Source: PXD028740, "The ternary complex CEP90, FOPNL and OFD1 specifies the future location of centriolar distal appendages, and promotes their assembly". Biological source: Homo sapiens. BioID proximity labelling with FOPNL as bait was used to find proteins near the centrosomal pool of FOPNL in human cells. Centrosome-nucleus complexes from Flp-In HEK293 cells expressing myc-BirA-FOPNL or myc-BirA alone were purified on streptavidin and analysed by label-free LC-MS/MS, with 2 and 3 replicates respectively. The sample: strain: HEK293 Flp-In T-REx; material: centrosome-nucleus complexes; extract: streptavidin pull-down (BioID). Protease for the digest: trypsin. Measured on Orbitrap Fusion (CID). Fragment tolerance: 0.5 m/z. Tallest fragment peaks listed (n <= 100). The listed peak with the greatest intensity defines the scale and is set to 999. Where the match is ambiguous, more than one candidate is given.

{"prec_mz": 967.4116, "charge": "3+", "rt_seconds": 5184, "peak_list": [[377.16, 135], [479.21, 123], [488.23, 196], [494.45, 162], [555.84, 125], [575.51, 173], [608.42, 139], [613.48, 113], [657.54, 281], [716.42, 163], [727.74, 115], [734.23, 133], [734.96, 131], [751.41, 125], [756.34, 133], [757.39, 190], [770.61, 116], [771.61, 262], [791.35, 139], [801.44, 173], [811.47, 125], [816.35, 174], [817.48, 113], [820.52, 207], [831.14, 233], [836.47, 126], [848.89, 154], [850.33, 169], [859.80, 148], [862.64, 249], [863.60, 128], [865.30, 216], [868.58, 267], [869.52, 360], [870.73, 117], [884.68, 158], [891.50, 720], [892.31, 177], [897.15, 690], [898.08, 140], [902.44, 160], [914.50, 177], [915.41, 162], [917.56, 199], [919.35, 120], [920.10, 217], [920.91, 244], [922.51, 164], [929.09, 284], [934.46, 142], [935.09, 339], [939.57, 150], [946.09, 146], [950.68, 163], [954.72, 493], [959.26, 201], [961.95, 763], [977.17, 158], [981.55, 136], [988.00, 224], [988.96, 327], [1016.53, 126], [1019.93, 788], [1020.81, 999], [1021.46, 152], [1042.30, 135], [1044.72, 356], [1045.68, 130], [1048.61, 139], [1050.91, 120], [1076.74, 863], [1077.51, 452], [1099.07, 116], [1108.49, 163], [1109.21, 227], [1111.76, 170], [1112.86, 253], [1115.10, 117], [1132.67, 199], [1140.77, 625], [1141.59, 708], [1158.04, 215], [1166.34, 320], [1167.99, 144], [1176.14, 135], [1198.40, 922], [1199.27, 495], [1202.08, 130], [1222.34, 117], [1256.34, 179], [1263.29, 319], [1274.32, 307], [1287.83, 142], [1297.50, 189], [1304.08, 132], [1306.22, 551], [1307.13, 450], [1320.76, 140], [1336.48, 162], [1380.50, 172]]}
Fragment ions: {"801.44": "y7", "868.58": "y15++", "897.15": "y16++", "954.72": "y17++", "1019.93": "y18++", "1076.74": "y19++", "1140.77": "y21++", "1198.40": "y22++", "1306.22": "y24++", "377.16": "b4", "1108.49": "b11", "734.96": "b15++", "791.35": "b16++", "488.23": "b5-H2O"}
Putative peptide: AAFSEDGALMDGGMDLNM(+15.99)EQGM(+15.99)AEHLK
Assignment confidence: likely
Other contenders: AAFSEDGALMDGGM(+15.99)DLNMEQGM(+15.99)AEHLK (long shot); AAFSEDGALMDGGM(+15.99)DLNM(+15.99)EQGMAEHLK (long shot)
The site of the modification is ambiguous.
Protein's organism: Homo sapiens
Neutral mass: 2899.213 Da